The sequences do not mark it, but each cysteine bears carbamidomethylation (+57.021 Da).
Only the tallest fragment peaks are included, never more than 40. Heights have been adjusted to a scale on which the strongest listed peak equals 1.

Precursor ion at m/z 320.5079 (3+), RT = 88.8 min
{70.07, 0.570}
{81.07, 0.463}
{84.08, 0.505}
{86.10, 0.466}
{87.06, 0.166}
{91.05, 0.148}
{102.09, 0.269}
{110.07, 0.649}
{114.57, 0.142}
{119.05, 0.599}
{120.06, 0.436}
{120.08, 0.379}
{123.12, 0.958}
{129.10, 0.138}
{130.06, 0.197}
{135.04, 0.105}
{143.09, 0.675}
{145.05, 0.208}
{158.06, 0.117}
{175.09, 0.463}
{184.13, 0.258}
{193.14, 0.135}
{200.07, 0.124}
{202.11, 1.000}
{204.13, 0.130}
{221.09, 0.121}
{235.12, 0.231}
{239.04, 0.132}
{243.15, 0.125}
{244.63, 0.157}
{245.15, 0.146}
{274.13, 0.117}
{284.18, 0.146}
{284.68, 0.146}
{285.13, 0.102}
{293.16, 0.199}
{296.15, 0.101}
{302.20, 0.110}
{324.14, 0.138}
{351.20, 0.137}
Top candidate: NFLPHFGK, probability 0.98
Modified residues: none | Precursor mass error: -0.6 ppm | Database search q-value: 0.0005 | Organism: Mus musculus | Stretches of unproven order: N1-L3, G7-K8
Peak assignments: 204.13 -> y2, 351.20 -> y3, 244.63 -> y4 2+, 293.16 -> y5 2+, 129.10 -> y1-H2O, 296.15 -> b5-H2O 2+, 87.06 -> a1, 70.07 -> imm P, 84.08 -> imm K-NH3, 86.10 -> imm L/I, 110.07 -> imm H, 120.08 -> imm F

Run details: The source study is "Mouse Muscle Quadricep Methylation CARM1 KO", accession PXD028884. The sample under study is from Mus musculus. Protease for the digest: trypsin. MS2 spectra: HCD, acquired on Q Exactive HF.